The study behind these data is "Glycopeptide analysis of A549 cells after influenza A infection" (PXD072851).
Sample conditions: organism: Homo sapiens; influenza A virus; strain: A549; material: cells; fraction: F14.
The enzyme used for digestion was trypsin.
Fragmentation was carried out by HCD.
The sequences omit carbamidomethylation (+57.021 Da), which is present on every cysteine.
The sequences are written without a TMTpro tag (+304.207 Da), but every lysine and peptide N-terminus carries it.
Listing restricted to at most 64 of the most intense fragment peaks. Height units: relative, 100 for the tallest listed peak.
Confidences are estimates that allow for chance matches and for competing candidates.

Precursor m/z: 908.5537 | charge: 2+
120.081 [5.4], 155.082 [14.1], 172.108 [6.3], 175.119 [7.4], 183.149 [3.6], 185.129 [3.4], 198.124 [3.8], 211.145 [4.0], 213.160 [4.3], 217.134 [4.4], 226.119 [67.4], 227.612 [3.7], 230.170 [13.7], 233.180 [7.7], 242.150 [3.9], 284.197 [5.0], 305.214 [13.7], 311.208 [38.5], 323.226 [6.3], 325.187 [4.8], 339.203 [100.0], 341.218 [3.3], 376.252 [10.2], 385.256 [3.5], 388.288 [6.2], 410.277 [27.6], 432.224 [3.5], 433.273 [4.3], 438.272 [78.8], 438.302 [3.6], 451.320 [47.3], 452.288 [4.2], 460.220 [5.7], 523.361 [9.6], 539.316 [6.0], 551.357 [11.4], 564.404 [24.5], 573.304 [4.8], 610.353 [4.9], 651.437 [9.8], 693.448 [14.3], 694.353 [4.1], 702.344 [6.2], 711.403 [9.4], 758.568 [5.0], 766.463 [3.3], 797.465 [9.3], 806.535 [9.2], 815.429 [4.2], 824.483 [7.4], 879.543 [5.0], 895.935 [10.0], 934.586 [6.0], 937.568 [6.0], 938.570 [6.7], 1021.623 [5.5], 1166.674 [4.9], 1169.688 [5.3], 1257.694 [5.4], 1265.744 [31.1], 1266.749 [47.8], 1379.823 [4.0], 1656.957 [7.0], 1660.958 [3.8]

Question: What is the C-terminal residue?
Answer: It is lysine (K).

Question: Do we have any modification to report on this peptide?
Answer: Nope.

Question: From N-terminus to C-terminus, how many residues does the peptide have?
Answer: 11 residues in total.

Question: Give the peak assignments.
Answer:
y1+ +K	451.320
y2+ +I	564.404
y3+ +S	651.437
y4+ +D	766.463
y5+ +L	879.543
b1+ +A	376.252
b2+ +Y	539.316
b3+ +A	610.353
b4+ +T	711.403
b5+ +L	824.483
b6+ +I	937.568
cleaved tag	305.214
b6+ 13C	938.570

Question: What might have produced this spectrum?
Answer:
1) AYATLILDSIK, probable

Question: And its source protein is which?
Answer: Sacsin (SACS, Q9NZJ4, Homo sapiens), residues 504 to 514.

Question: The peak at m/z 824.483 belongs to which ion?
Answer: m/z 824.483 corresponds to b5+, i.e. the first 5 residues (AYATL), charge 1+.

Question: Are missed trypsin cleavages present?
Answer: Missed cleavages: none.